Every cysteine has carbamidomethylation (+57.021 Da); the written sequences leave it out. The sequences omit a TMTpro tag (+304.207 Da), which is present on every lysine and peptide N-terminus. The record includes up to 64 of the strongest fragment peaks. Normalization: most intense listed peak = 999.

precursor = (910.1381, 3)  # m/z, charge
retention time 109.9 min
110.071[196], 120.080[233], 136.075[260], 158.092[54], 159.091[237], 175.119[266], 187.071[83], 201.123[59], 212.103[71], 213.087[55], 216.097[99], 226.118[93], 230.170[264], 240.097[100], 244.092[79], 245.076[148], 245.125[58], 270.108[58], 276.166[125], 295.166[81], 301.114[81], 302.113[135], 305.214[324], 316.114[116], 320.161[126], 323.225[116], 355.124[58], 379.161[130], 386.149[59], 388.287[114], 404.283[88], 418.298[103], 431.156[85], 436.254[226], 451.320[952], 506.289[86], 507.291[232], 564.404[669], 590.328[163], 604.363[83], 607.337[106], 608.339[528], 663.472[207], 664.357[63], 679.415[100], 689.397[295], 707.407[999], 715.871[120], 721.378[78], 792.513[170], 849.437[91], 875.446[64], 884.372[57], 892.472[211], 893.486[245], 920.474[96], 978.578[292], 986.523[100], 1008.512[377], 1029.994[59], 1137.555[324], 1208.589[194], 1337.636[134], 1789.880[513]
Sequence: MATVWDEAEQDGIGEEVLK, probability 99%
Mods: only the fixed ones
Elemental formula: C107[13C]14H192N24[15N]4O40S
Calculated mass: 2727.3922 Da
Explained intensity: 63%
Cleavages seen: 14 of 18
Taxon: Mus musculus
Assigned peaks: 159.091 = W immonium | 187.071 = int. GE | 201.123 = int. TV | 216.097 = int. QD-CO | 244.092 = int. QD | 245.076 = int. DE | 301.114 = int. QDG | 302.113 = int. WD | 305.214 = cleaved tag | 316.114 = int. DEA | 431.156 = int. WDE | 436.254 = b(1) | 451.320 = y(1) | 507.291 = b(2) | 564.404 = y(2) | 590.328 = b(3)-H2O | 608.339 = b(3) | 663.472 = y(3) | 679.415 = a(4) | 689.397 = b(4)-H2O | 707.407 = b(4) | 792.513 = y(4) | 893.486 = b(5) | 978.578 = y(6) | 1008.512 = b(6) | 1137.555 = b(7) | 1208.589 = b(8) | 1337.636 = b(9)

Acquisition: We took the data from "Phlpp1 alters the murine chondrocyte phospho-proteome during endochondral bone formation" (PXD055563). Taxon: Mus musculus. enzyme=trypsin. Source instrument: Orbitrap Fusion Lumos.